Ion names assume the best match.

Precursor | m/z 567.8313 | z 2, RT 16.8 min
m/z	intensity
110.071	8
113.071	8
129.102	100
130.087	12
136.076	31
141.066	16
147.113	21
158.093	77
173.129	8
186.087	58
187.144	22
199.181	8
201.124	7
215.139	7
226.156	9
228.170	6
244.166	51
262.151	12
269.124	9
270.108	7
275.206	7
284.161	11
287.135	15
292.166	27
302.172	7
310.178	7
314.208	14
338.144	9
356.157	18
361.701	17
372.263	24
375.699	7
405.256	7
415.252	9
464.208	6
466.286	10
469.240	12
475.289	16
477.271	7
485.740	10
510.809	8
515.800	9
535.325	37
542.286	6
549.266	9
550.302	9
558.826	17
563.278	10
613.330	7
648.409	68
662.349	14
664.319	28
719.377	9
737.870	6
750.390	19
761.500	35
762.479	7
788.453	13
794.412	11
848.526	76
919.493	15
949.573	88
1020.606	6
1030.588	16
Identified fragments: y1+ (147.11), y2+ (244.17), y3+ (372.26), y4+ (535.33), y5+ (648.41), y6+ (761.50), y7+ (848.53), y8+ (949.57), y8++ (475.29), y9+ (1020.61), y9++ (510.81), b2+ (186.09), b3+ (287.14), y1-H2O+ (129.10), y1-NH3+ (130.09), y2-H2O+ (226.16), y8-H2O++ (466.29), b3-H2O+ (269.12), b3-NH3+ (270.11), b4-H2O+ (356.16), b5-H2O+ (469.24), a2+ (158.09), prec-H2O++ (558.83), internal-SI-CO (173.13), internal-SI (201.12), internal-TSI-H2O (284.16), internal-YK (292.17), internal-TSI (302.17), internal-SIL (314.21), internal-TSIL (415.25), internal-SILY (477.27), imm(Y) (136.08)
Proposed sequence: NATSILYKPK
Confidence in the match: confident, 99%
Other contenders: none in contention
Chemical formula: C52H87N13O15; Mass error: +3.2 ppm; Bonds covered: 9 of 9; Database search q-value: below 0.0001; Protein: Glycosyl hydrolase BNR repeat-containing protein (Celly_1541, F0R9N3); Residues: 737-746; Taxon: Cellulophaga lytica; Order taken from the database: none

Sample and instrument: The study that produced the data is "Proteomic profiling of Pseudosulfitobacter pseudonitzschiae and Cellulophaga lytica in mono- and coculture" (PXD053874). Species listed for the study: Cellulophaga lytica and Pseudosulfitobacter pseudonitzschiae. The sample: material: cells from agar colonies; medium: RMAR agar (1.2% agar). The proteins were cleaved with trypsin. Spectra from Orbitrap Exploris 480, fragmentation method HCD.